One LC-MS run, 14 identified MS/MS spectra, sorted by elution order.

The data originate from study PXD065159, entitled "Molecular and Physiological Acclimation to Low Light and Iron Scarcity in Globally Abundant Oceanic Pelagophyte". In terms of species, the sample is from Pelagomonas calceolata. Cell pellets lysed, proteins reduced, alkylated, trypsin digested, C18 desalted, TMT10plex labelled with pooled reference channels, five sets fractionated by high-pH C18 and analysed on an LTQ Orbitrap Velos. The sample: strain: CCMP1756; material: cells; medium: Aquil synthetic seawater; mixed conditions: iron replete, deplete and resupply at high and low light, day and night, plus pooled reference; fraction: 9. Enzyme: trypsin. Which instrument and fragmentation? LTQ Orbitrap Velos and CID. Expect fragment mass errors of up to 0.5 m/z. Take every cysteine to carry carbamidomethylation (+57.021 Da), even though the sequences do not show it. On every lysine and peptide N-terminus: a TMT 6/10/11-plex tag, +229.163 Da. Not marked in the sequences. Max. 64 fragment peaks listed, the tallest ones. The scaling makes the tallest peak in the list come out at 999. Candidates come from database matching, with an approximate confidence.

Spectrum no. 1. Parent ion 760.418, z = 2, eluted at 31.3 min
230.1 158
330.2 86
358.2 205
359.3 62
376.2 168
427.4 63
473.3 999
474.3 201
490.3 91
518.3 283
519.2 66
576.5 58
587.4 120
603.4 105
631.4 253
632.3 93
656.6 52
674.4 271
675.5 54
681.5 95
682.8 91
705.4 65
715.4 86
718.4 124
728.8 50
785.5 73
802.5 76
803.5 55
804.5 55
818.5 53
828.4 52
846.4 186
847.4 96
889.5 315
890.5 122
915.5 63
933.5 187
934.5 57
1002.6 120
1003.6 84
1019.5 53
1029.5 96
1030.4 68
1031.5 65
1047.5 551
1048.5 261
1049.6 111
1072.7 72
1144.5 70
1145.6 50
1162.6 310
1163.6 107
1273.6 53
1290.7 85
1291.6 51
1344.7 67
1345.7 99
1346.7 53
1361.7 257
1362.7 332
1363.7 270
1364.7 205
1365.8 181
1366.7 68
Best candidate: QCLSQSNPK (confidence 0.99)
Assigned peaks: 376.2 y1 +K, 473.3 y2 +P, 587.4 y3 +N, 674.4 y4 +S, 802.5 y5 +Q, 889.5 y6 +S, 1002.6 y7 +L, 1162.6 y8 +C, 358.2 b1 +Q, 518.3 b2 +C, 631.4 b3 +L, 718.4 b4 +S, 846.4 b5 +Q, 933.5 b6 +S, 1047.5 b7 +N, 1144.5 b8 +P, 785.5 y5-NH3, 828.4 b5-H2O, 915.5 b6-H2O, 1029.5 b7-H2O, 330.2 a1, 490.3 a2, 603.4 a3, 818.5 a5, 1019.5 a7, 474.3 y2+i, 519.2 b2+i, 632.3 b3+i, 675.5 y4+i, 847.4 b5+i, 890.5 y6+i, 934.5 b6+i, 1003.6 y7+i, 1048.5 b7+i, 1163.6 y8+i

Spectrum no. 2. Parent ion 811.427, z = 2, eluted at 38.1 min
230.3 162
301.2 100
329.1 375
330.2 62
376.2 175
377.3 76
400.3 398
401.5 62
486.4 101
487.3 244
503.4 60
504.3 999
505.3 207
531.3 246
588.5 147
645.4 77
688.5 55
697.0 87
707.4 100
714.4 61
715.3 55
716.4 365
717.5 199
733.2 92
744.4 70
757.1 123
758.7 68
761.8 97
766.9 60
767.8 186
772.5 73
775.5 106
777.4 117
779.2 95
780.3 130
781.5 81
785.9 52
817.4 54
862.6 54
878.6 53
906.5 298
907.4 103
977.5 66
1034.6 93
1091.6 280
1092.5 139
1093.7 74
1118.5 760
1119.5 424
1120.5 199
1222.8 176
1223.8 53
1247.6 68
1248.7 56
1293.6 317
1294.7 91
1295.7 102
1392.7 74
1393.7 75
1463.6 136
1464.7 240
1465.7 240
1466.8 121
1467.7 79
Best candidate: VAMGGCTPDQK (confidence 0.99)
From protein: FAD-binding FR-type domain-containing protein (PECAL_5P05560, A0A8J2SMM4)
Assigned peaks: 376.2 y1 +K, 504.3 y2 +Q, 716.4 y4 +PD, 817.4 y5 +T, 977.5 y6 +C, 1034.6 y7 +G, 1091.6 y8 +G, 1293.6 y10 +AM, 329.1 b1 +V, 400.3 b2 +A, 531.3 b3 +M, 588.5 b4 +G, 645.4 b5 +G, 906.5 b7 +CT, 1118.5 b9 +PD, 486.4 y2-H2O, 487.3 y2-NH3, 301.2 a1, 503.4 a3, 777.4 a6, 401.5 b2+i, 505.3 y2+i, 717.5 y4+i, 907.4 b7+i, 1092.5 y8+i, 1119.5 b9+i, 1294.7 y10+i

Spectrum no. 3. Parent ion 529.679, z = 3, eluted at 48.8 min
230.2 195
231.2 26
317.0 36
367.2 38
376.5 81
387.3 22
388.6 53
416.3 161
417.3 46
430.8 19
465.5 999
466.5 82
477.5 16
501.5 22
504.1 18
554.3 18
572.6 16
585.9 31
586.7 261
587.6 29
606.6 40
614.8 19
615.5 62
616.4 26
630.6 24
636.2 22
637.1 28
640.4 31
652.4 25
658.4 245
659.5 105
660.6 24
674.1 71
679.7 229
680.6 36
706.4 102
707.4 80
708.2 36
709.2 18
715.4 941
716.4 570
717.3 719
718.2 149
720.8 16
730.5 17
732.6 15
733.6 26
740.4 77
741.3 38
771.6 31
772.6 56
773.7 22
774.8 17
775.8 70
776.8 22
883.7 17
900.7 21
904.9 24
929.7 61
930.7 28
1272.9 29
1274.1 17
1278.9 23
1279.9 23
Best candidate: WLEPVKK (confidence 0.90)
Assigned peaks: 376.5 y1 +K, 733.6 y2 +K, 929.7 y4 +PV, 465.5 y4^2, 586.7 y6^2 +LE, 416.3 b1 +W, 658.4 b3 +LE, 606.6 b6^2 +PVK, 715.4 y2-H2O, 640.4 b3-H2O, 501.5 a2, 417.3 b1+i, 659.5 b3+i, 716.4 y2-H2O+i, 930.7 y4+i

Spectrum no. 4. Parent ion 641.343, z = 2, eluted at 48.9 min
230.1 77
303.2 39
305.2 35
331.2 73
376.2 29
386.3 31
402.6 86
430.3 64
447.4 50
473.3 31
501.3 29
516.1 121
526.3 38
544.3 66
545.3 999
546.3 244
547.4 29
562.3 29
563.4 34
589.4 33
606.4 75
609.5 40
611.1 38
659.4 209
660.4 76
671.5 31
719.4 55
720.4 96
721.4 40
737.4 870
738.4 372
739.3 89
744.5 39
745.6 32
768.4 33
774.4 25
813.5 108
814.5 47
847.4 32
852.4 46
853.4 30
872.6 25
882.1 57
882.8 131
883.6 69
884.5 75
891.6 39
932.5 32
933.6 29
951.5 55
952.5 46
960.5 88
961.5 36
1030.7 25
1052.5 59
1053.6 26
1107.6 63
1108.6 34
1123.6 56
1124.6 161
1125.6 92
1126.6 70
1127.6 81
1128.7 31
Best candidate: TVDNPGFFR (confidence 0.99)
Assigned peaks: 526.3 y4, 737.4 y6 +NP, 852.4 y7 +D, 951.5 y8 +V, 331.2 b1 +T, 430.3 b2 +V, 545.3 b3 +D, 659.4 b4 +N, 813.5 b6 +PG, 960.5 b7 +F, 1107.6 b8 +F, 305.2 y2-NH3, 606.4 y5-NH3, 719.4 y6-H2O, 720.4 y6-NH3, 303.2 a1, 932.5 a7, 546.3 b3+i, 660.4 b4+i, 721.4 y6-NH3+i, 738.4 y6+i, 814.5 b6+i, 853.4 y7+i, 961.5 b7+i, 1108.6 b8+i

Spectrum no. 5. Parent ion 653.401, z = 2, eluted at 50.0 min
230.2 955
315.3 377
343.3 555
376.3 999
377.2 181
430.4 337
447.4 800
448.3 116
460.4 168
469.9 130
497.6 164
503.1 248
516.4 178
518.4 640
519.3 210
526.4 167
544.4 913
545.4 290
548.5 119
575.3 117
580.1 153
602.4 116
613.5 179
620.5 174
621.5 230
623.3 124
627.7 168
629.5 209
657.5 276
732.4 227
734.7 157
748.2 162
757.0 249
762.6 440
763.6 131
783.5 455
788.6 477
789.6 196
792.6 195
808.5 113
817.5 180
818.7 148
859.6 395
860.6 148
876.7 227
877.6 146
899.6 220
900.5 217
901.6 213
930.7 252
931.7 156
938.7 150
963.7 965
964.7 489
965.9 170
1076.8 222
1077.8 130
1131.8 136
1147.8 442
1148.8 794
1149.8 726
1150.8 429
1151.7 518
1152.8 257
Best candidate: ISNIMAAK (confidence 0.99)
Assigned peaks: 376.3 y1 +K, 447.4 y2 +A, 518.4 y3 +A, 762.6 y5 +IM, 876.7 y6 +N, 963.7 y7 +S, 343.3 b1 +I, 430.4 b2 +S, 544.4 b3 +N, 657.5 b4 +I, 788.6 b5 +M, 859.6 b6 +A, 930.7 b7 +A, 526.4 b3-H2O, 315.3 a1, 516.4 a3, 629.5 a4, 377.2 y1+i, 448.3 y2+i, 519.3 y3+i, 545.4 b3+i, 763.6 y5+i, 789.6 b5+i, 860.6 b6+i, 877.6 y6+i, 931.7 b7+i, 964.7 y7+i

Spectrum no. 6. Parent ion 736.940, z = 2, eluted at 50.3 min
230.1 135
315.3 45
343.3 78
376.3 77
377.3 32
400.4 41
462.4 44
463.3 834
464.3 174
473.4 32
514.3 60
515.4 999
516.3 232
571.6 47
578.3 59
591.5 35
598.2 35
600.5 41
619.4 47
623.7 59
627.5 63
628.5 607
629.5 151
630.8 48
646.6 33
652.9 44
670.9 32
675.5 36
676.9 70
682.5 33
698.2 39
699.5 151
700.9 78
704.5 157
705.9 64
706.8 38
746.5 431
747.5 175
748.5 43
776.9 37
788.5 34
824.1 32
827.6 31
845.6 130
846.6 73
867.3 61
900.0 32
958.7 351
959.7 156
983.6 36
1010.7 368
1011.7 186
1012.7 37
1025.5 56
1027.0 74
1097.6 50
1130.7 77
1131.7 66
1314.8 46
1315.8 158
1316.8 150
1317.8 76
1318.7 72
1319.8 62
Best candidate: LGDIVPADSK (confidence 0.99)
Assigned peaks: 376.3 y1 +K, 463.3 y2 +S, 578.3 y3 +D, 746.5 y5 +PA, 845.6 y6 +V, 958.7 y7 +I, 1130.7 y9 +GD, 343.3 b1 +L, 400.4 b2 +G, 515.4 b3 +D, 628.5 b4 +I, 1010.7 b8, 1097.6 b9 +S, 827.6 y6-H2O, 315.3 a1, 600.5 a4, 699.5 a5, 464.3 y2+i, 516.3 b3+i, 629.5 b4+i, 747.5 y5+i, 846.6 y6+i, 959.7 y7+i, 1011.7 b8+i, 1131.7 y9+i

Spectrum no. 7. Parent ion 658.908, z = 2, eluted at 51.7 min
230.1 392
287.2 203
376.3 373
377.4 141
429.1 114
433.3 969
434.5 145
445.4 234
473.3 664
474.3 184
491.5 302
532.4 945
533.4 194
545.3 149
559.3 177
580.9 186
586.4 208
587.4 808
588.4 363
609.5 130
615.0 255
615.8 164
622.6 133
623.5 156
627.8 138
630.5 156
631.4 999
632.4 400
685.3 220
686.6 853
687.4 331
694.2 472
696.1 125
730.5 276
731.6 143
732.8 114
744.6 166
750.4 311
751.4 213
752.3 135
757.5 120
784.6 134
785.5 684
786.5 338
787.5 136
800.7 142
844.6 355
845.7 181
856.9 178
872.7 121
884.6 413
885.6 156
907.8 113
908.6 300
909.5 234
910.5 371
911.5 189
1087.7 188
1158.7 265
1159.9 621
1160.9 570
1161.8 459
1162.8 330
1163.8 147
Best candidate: GWNVVVGK (confidence 0.99)
From protein: Dynein light chain (PCAL00307_LOCUS10760, A0A7S4E7C9)
Assigned peaks: 376.3 y1 +K, 433.3 y2 +G, 532.4 y3 +V, 631.4 y4 +V, 730.5 y5 +V, 844.6 y6 +N, 287.2 b1 +G, 473.3 b2 +W, 587.4 b3 +N, 785.5 b5 +VV, 884.6 b6 +V, 445.4 a2, 559.3 a3, 757.5 a5, 434.5 y2+i, 474.3 b2+i, 533.4 y3+i, 588.4 b3+i, 632.4 y4+i, 731.6 y5+i, 786.5 b5+i, 845.7 y6+i, 885.6 b6+i

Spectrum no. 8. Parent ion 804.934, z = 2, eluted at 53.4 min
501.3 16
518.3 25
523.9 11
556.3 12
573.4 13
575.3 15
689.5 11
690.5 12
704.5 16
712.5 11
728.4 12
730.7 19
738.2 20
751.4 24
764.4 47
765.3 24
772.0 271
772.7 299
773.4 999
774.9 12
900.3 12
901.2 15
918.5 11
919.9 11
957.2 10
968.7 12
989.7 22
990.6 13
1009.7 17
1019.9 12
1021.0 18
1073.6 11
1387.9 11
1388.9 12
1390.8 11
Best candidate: NM(+15.99)EATLSVPVFR (confidence 0.90)
From protein: Dihydrolipoamide acetyltransferase component of pyruvate dehydrogenase complex (PECAL_2P17970, A0A8J2SBT1)
Assigned peaks: 518.3 y4, 989.7 y9, 764.4 a5, 990.6 y9+i

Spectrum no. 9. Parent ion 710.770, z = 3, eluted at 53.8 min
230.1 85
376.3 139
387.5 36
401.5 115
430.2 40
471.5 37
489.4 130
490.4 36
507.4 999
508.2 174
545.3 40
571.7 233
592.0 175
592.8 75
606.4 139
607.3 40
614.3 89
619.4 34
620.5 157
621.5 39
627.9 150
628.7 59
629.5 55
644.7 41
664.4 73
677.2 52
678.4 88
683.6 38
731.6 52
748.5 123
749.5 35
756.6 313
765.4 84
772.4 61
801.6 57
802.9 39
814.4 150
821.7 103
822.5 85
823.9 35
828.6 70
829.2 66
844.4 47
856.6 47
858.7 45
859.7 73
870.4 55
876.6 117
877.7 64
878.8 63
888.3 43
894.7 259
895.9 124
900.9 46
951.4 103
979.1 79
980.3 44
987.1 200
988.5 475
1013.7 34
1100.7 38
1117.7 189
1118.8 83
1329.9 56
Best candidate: TLKPDQIQQMLK (confidence 0.99)
From protein: STI1 domain-containing protein (PCAL00307_LOCUS3128, A0A7S3ZMM0)
Assigned peaks: 376.3 y1 +K, 489.4 y2 +L, 620.5 y3 +M, 748.5 y4 +Q, 876.6 y5 +Q, 1117.7 y7 +QI, 1329.9 y9 +PD, 801.6 b3 +TLK, 401.5 b3^2, 1013.7 b5 +PD, 507.4 b5^2, 571.7 b6^2 +Q, 627.9 b7^2 +I, 821.7 b10^2 +QQM, 858.7 y5-H2O, 1100.7 y7-NH3, 490.4 y2+i, 621.5 y3+i, 749.5 y4+i, 877.7 y5+i, 1118.8 y7+i

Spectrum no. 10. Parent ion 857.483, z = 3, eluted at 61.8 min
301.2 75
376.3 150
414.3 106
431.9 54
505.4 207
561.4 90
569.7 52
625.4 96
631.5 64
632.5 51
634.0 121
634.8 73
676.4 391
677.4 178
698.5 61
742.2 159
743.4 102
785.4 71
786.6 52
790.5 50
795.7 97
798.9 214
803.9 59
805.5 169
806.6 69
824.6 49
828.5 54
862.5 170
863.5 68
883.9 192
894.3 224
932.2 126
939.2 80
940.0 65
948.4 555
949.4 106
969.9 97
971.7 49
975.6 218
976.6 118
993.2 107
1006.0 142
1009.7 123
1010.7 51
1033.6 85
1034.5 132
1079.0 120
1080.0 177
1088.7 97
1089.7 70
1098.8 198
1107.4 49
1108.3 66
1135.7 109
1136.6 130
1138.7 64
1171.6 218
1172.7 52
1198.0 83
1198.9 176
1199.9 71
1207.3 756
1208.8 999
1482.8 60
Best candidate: ALFDEGILSEQEFKEK (confidence 0.99)
From protein: SHOCT domain-containing protein (PECAL_4P20870, A0A8J2X1G6)
Assigned peaks: 376.3 y1 +K, 505.4 y2 +E, 1009.7 y4 +FK, 1138.7 y5 +E, 634.0 y6^2 +Q, 698.5 y7^2 +E, 1482.8 y8 +S, 742.2 y8^2, 798.9 y9^2 +L, 883.9 y11^2 +GI, 948.4 y12^2 +E, 1006.0 y13^2 +D, 1079.0 y14^2 +F, 1135.7 y15^2 +L, 301.2 b1 +A, 414.3 b2 +L, 561.4 b3 +F, 676.4 b4 +D, 805.5 b5 +E, 862.5 b6 +G, 975.6 b7 +I, 1088.7 b8 +L, 1033.6 b14^2, 939.2 y12-H2O^2, 677.4 b4+i, 806.6 b5+i, 863.5 b6+i, 976.6 b7+i, 1010.7 y4+i, 1089.7 b8+i

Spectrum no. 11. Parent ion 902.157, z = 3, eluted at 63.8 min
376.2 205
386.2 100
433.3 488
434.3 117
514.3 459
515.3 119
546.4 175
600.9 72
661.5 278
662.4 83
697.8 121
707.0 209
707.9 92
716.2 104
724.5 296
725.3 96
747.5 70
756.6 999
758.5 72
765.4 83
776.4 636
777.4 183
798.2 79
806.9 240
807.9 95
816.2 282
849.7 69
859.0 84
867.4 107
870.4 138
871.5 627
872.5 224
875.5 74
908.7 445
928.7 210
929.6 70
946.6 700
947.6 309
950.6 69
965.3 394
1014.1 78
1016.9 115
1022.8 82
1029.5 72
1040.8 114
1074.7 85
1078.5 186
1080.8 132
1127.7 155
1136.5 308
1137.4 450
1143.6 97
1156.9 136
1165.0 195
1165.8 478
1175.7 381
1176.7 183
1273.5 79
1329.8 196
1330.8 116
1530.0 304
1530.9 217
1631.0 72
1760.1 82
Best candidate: GVQPLFGTNGETVTQGIDDLGK (confidence 0.99)
From protein: Fructose-bisphosphate aldolase (PECAL_1P30670, A0A8J2S7Y7)
Assigned peaks: 376.2 y1 +K, 433.3 y2 +G, 546.4 y3 +L, 661.5 y4 +D, 776.4 y5 +D, 946.6 y7 +GI, 1074.7 y8 +Q, 1175.7 y9 +T, 386.2 b2 +GV, 514.3 b3 +Q, 724.5 b5 +PL, 871.5 b6 +F, 1029.5 b8 +GT, 1143.6 b9 +N, 600.9 b10^2 +G, 1329.8 b11 +E, 716.2 b12^2 +T, 1530.0 b13 +V, 765.4 b13^2, 1631.0 b14 +T, 816.2 b14^2, 908.7 b16^2 +QG, 965.3 b17^2 +I, 1022.8 b18^2 +D, 1136.5 b20^2 +DL, 1165.0 b21^2 +G, 758.5 y5-H2O, 707.0 b12-H2O^2, 756.6 b13-H2O^2, 806.9 b14-H2O^2, 1127.7 b20-H2O^2, 434.3 y2+i, 515.3 b3+i, 662.4 y4+i, 725.3 b5+i, 777.4 y5+i, 947.6 y7+i, 1176.7 y9+i, 1330.8 b11+i, 1530.9 b13+i

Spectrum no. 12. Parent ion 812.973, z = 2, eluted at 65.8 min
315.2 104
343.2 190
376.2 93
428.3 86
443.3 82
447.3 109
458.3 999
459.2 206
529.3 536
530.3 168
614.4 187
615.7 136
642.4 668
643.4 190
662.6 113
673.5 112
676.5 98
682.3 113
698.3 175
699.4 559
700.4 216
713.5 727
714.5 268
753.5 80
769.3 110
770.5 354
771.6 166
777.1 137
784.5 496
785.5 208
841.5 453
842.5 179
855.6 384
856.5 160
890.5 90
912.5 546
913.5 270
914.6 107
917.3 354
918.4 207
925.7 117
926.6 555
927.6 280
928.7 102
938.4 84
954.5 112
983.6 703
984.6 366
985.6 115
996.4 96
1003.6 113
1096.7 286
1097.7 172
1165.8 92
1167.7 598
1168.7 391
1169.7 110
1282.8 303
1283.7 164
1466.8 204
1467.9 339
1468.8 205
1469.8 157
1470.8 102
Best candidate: LDALAAAAPAAWVR (confidence 0.99)
From protein: Exonuclease domain-containing protein (PECAL_1P02510, A0A8J2WSM3)
Assigned peaks: 699.4 y6, 770.5 y7 +A, 841.5 y8 +A, 912.5 y9 +A, 983.6 y10 +A, 1096.7 y11 +L, 1167.7 y12 +A, 1282.8 y13 +D, 343.2 b1 +L, 458.3 b2 +D, 529.3 b3 +A, 642.4 b4 +L, 713.5 b5 +A, 784.5 b6 +A, 855.6 b7 +A, 926.6 b8 +A, 1165.8 b11 +PAA, 443.3 y3-NH3, 753.5 y7-NH3, 315.2 a1, 614.4 a4, 459.2 b2+i, 530.3 b3+i, 643.4 b4+i, 700.4 y6+i, 714.5 b5+i, 771.6 y7+i, 785.5 b6+i, 842.5 y8+i, 856.5 b7+i, 913.5 y9+i, 927.6 b8+i, 984.6 y10+i, 1097.7 y11+i, 1168.7 y12+i, 1283.7 y13+i

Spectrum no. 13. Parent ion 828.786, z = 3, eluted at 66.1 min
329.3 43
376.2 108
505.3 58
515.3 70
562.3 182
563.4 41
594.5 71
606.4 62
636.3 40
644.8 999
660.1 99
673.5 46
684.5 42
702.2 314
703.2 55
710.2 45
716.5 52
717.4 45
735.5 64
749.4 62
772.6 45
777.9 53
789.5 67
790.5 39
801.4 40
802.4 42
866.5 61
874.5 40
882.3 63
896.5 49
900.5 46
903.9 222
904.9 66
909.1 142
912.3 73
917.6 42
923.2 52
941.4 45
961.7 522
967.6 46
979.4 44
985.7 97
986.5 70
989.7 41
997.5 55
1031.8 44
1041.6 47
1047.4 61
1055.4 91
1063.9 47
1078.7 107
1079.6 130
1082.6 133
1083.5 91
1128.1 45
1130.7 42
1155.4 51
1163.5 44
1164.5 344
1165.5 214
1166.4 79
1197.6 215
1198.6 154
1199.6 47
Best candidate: VGEFSAFDDIGLLRETEK (confidence 0.99)
From protein: Structural maintenance of chromosomes protein 5 (PECAL_4P07740, A0A8J2SM90)
Assigned peaks: 376.2 y1 +K, 505.3 y2 +E, 606.4 y3 +T, 735.5 y4 +E, 644.8 y9^2, 702.2 y10^2 +D, 985.7 y15^2, 1078.7 y17^2 +GE, 329.3 b1 +V, 515.3 b3 +GE, 749.4 b5 +FS, 967.6 b7 +AF, 1082.6 b8 +D, 1197.6 b9 +D, 684.5 b11^2 +IG, 1055.4 b17^2, 874.5 y5-NH3, 1083.5 b8+i, 1198.6 b9+i

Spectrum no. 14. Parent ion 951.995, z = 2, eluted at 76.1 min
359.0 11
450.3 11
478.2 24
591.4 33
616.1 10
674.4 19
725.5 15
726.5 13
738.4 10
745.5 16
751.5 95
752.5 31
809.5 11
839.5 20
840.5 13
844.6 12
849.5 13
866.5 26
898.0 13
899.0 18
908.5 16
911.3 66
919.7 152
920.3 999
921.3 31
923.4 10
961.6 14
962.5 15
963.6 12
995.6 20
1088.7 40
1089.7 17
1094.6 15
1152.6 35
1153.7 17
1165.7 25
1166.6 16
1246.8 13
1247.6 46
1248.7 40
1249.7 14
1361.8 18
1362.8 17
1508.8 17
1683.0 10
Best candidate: TFLM(+15.99)AVEDAFSITGR (confidence 0.90)
From protein: Elongation factor Tu, chloroplastic (PCAL00307_LOCUS3160, A0A7S3ZMN2)
Assigned peaks: 751.5 y7, 866.5 y8 +D, 1165.7 y11 +AVE, 478.2 b2 +TF, 591.4 b3 +L, 1152.6 b8, 752.5 y7+i, 1153.7 b8+i, 1166.6 y11+i